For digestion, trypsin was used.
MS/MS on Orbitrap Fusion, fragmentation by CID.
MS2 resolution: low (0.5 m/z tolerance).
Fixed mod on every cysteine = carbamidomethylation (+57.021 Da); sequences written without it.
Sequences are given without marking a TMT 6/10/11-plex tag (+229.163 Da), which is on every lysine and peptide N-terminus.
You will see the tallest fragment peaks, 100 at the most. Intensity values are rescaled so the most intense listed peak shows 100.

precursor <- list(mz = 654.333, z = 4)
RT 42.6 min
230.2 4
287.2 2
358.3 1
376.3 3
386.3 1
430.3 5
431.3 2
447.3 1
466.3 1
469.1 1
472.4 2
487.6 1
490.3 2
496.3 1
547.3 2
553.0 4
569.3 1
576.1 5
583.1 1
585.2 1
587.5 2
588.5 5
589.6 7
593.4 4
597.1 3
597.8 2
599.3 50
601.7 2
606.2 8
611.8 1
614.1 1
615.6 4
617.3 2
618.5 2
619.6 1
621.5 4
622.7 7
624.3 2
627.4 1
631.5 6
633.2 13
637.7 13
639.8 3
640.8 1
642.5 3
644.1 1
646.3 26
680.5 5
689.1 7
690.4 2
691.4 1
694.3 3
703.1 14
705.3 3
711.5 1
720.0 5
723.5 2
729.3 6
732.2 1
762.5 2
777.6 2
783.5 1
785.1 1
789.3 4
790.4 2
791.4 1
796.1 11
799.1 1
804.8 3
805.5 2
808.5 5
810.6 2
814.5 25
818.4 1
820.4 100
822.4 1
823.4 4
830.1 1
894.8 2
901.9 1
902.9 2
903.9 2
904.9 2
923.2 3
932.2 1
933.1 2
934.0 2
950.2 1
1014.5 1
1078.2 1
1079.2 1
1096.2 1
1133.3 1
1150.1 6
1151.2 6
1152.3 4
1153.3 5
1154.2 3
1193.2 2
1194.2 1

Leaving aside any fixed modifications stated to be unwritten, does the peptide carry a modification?
No modification to report.

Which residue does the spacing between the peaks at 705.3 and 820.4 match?
Gap: 115.1 | Match: aspartate (D) | Residue mass: 115.0

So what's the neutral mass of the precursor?
2613.303 Da; that is (m/z − 1.00728) times 4.

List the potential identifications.
GCEEDKNLPSGYGYRPASR 0.99

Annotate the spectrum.
430.3 -> y4, 606.2 -> y11(2+), 599.3 -> y14(3+), 637.7 -> y15(3+), 705.3 -> b4, 820.4 -> b5, 646.3 -> b7(2+), 703.1 -> b8(2+), 823.4 -> b11(2+), 814.5 -> b11-H2O(2+) or b18(3+), 431.3 -> y4 iso1

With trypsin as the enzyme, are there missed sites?
1, namely after K6.